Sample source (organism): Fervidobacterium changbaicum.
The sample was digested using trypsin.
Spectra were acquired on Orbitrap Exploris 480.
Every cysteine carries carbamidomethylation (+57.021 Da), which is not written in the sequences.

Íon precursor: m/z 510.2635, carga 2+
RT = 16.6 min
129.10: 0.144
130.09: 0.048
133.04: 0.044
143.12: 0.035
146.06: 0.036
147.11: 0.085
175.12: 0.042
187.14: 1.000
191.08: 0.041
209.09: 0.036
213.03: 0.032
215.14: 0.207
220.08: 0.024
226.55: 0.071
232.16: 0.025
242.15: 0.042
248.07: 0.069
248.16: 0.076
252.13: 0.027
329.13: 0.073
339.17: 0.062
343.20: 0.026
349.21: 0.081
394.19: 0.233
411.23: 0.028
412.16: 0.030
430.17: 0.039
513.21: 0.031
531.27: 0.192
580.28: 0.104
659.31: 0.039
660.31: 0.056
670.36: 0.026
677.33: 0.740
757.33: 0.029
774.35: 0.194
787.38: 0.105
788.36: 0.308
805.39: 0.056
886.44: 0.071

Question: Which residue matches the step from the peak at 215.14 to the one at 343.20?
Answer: The distance between the peaks is 128.06, which fits the residue mass of glutamine (Q), 128.06.

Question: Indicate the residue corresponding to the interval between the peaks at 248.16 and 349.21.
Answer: Gap: 101.05 | Match: threonine (T) | Residue mass: 101.05

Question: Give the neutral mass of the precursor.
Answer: That works out to 1018.512 Da: (m/z − 1.00728) × 2.

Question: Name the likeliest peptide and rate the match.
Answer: {"TLQPACTTK": 0.99}

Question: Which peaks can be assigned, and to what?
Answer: 129.10 -> y1-H2O, 130.09 -> y1-NH3, 133.04 -> immonium C(cam), 147.11 -> y1, 187.14 -> a2, 215.14 -> b2, 242.15 -> internal-LQ, 248.16 -> y2, 329.13 -> internal-PAC, 339.17 -> y6 2+, 343.20 -> b3, 349.21 -> y3, 394.19 -> y7-H2O 2+, 430.17 -> internal-PACT, 580.28 -> y5, 677.33 -> y6, 787.38 -> y7-H2O, 788.36 -> y7-NH3, 805.39 -> y7

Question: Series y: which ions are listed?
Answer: y1, y2, y3, y5, y6 and y7.

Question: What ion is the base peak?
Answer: What appears at m/z 187.14 is a2, namely the first 2 residues (TL), charge 1+, minus CO.